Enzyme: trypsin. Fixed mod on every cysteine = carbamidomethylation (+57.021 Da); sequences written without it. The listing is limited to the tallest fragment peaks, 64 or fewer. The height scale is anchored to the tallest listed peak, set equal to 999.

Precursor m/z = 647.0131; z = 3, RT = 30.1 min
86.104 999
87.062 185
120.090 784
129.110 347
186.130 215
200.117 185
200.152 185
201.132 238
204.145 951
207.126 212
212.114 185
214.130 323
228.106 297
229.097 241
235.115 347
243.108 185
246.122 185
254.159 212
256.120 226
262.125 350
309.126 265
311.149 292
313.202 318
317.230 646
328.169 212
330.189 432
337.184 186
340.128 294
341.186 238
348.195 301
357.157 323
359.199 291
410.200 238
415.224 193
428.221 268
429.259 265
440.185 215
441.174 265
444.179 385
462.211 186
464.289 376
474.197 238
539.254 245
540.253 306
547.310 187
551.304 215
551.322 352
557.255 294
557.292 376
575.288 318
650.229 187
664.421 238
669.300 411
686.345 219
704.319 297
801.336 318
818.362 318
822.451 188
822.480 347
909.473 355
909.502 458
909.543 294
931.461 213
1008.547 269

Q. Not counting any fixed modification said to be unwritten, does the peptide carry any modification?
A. No modifications to list.

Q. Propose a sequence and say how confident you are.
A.
  VNNQTFNLVSGTLSFLGK (confidence 99%)

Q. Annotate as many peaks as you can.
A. 186.130 (a2+), 317.230 (y3+), 328.169 (b3+), 348.195 (int LSF), 357.157 (int NNQ), 359.199 (int SGTL), 464.289 (y4+), 539.254 (b5-H2O+), 540.253 (b5-NH3+), 551.322 (y5+), 557.255 (b5+), 664.421 (y6+), 686.345 (b6-H2O+), 704.319 (b6+), 801.336 (b7-NH3+), 818.362 (b7+), 822.480 (y8+), 909.502 (y9+), 931.461 (b8+), 1008.547 (y10+)

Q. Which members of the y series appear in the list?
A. y3, y4, y5, y6, y8, y9 and y10.

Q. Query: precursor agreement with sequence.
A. Taking 647.0143 as the calculated m/z, the error equals -1.9 ppm.